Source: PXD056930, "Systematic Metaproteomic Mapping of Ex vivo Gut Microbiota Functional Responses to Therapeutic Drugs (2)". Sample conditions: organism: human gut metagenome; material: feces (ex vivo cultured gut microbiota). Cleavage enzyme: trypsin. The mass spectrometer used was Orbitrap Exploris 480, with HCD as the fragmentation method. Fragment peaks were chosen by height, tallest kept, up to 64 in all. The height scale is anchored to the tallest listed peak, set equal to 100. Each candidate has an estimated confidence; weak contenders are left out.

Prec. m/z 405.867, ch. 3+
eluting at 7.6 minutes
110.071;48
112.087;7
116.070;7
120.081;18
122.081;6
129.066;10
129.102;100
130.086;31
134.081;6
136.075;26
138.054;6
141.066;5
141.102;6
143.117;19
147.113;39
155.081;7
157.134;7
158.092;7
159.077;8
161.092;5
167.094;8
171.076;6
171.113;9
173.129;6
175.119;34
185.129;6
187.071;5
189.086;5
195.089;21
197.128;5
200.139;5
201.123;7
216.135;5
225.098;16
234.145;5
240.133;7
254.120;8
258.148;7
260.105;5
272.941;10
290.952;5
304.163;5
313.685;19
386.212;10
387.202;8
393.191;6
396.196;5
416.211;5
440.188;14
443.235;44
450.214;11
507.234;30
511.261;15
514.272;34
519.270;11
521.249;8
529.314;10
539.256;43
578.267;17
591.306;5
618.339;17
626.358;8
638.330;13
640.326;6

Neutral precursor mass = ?
From (m/z − 1.00728) × 3 we get 1214.579 Da.

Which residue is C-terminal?
Arginine (R)

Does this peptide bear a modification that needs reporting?
Yes, the peptide has oxidation on M12.

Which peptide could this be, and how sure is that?
SHGTGVVAGGAM(ox)R
Match confidence: 99%

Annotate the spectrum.
110.071 = immonium H; 112.087 = immonium R-NH3; 158.092 = y1-NH3; 175.119 = y1; 225.098 = b2; 254.120 = y5²⁺; 386.212 = y4-CH4SO; 393.191 = y3; 440.188 = b5; 443.235 = y5-CH4SO; 450.214 = y4; 507.234 = y5; 511.261 = a6; 514.272 = y6-CH4SO; 521.249 = b12²⁺; 539.256 = b6; 578.267 = y6; 638.330 = b7

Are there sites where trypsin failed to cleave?
No site was missed.

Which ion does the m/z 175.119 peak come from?
The ion observed at m/z 175.119 is y1. It represents the last residue (R), charge 1+.